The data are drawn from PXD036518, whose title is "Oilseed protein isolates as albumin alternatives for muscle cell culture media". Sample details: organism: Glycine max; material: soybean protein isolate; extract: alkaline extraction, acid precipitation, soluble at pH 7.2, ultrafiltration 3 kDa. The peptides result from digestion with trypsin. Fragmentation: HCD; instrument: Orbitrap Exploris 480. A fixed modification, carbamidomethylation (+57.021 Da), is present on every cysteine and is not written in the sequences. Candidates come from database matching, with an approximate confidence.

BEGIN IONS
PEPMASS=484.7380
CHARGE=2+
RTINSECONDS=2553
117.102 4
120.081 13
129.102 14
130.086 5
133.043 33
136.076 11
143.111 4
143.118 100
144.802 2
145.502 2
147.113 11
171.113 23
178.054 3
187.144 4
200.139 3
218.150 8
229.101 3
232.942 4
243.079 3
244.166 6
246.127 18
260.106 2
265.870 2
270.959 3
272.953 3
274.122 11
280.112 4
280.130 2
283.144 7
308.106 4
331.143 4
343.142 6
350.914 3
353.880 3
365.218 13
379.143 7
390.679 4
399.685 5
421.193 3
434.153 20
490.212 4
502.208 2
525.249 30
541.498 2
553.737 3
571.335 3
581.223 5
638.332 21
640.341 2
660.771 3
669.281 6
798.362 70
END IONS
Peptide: AVCLCFAK (confidence 99%)
Formula: C42H69N11O11S2
Intensity explained: 81%
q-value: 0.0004
Protein's organism: Glycine max
Neutral mass: 967.461 Da
Order taken from the database: A1-V2
Peaks accounted for: {"120.08": "immonium F", "129.10": "y1-H2O", "130.09": "y1-NH3", "133.04": "immonium C(cam)", "143.12": "a2", "147.11": "y1", "171.11": "b2", "200.14": "y2-H2O", "218.15": "y2", "246.13": "int. CL-CO", "260.11": "int. VC", "274.12": "int. CL", "280.11": "int. CF-CO", "308.11": "int. CF", "331.14": "b3", "365.22": "y3", "379.14": "int. CFA", "399.69": "y6²⁺", "421.19": "int. LCF", "434.15": "int. CLC", "525.25": "y4", "581.22": "int. CLCF", "638.33": "y5", "798.36": "y6"}